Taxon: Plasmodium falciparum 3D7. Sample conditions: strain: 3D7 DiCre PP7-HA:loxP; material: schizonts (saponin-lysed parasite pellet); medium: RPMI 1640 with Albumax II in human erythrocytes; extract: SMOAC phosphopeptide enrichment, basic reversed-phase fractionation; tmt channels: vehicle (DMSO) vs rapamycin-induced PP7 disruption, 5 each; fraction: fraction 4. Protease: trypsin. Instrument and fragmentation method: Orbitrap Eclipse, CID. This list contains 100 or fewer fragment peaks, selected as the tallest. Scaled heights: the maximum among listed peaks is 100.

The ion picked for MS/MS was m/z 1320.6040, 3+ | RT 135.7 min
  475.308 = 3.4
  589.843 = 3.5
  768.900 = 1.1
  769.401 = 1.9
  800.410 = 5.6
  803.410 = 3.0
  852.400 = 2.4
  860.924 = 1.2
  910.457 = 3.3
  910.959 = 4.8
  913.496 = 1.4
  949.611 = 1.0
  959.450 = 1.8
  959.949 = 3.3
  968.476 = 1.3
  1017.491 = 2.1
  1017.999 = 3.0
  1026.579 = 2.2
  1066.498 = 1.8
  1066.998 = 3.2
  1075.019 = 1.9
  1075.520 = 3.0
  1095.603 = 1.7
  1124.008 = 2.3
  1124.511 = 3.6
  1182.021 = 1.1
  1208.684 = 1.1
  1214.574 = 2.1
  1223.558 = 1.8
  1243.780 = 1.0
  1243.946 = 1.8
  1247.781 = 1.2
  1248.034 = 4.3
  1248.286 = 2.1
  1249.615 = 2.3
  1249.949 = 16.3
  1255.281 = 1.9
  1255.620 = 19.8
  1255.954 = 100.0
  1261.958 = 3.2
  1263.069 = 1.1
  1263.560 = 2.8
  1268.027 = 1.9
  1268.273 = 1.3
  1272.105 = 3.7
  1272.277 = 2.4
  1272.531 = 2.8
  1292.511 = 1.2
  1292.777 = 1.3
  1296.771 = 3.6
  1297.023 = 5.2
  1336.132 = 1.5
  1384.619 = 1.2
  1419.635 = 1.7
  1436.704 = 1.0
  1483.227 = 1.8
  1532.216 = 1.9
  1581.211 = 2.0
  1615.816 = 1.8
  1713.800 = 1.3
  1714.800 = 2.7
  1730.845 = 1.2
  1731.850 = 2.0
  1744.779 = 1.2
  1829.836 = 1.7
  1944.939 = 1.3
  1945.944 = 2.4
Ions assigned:
949.611	y4
475.308	y4^2
589.843	y6^2 +ND
768.900	y9^2 +NED
852.400	y10^2 +S[Phospho]
959.450	y12^2 +VD
1066.498	y14^2 +VD
1124.008	y15^2 +D
800.410	b5
913.496	b6 +L
1026.579	b7 +L
1713.800	b12
803.410	y10-H3PO4^2
860.924	y11-H3PO4^2
910.457	y12-H3PO4^2
1075.019	y15-H3PO4^2
1095.603	b8-H3PO4
1208.684	b9-H3PO4
1615.816	b12-H3PO4
1730.845	b13-H3PO4
1944.939	b15-H3PO4
769.401	y9^2+i
910.959	y12-H3PO4^2+i
959.949	y12^2+i
1066.998	y14^2+i
1075.520	y15-H3PO4^2+i
1124.511	y15^2+i
1731.850	b13-H3PO4+i
1945.944	b15-H3PO4+i
Possible identities:
  [TMT6plex]-NNLNDLLS[Phospho]LEYDDVDVDS[Phospho]NEDNDK[TMT6plex]SEK[TMT6plex]	99%
Theoretical neutral mass: 3958.7855 Da
Precursor mass error: +1.2 ppm
Explained intensity: 25%
Bond coverage: 10 of 26
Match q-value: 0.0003
Measured neutral mass: 3958.790 Da
Residues whose order the peaks leave open: N1-D5, S8-D12, V14-D15, V16-D17, N19-D21, N22-D23, K24-K27